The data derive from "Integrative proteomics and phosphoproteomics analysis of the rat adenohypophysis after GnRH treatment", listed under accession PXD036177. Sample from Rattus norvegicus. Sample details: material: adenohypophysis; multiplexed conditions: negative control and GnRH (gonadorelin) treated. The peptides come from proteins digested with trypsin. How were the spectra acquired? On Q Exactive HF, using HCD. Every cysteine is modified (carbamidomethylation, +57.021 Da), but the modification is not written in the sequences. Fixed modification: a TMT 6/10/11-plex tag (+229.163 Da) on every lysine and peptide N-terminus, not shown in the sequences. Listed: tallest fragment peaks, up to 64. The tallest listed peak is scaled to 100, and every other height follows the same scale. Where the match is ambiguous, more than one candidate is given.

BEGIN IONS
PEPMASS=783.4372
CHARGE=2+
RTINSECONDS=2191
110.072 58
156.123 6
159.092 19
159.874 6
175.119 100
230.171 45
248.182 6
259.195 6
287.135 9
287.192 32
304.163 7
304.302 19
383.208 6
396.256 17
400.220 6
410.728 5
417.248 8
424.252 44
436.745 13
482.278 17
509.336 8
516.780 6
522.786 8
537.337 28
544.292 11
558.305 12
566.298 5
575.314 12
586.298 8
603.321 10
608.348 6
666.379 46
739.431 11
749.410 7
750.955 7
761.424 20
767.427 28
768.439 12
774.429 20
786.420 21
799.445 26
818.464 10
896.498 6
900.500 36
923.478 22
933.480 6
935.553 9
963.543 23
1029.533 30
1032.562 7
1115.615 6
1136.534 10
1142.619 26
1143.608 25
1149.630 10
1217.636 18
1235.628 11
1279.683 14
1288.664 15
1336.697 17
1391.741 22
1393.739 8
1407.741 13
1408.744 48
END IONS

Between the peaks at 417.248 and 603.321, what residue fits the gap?
Gap of 186.073 observed, consistent with residue mass 186.079 for tryptophan (W).

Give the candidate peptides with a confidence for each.
GHLETPVWIER
Match confidence: firm
Also possible: none in contention

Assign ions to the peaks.
Imm-H = 110.072; Imm-W = 159.092; y1 = 175.119; tag ion = 230.171; a1 = 259.195; y2-NH3 = 287.135; b1 = 287.192; y2 = 304.163; internal PVW = 383.208; a2 = 396.256; y6^2 = 400.220; y3 = 417.248; b2 = 424.252; b7^2 = 482.278; a3 = 509.336; b3 = 537.337; b8^2 = 575.314; y4-NH3 = 586.298; y4 = 603.321; b4 = 666.379; a5 = 739.431; b5-H2O = 749.410; b5 = 767.427; parent-H2O^2 = 774.429; y6 = 799.445; y7 = 900.500; a7 = 935.553; b7 = 963.543; y8 = 1029.533; y9 = 1142.619; b8 = 1149.630; y10 = 1279.683; b10 = 1391.741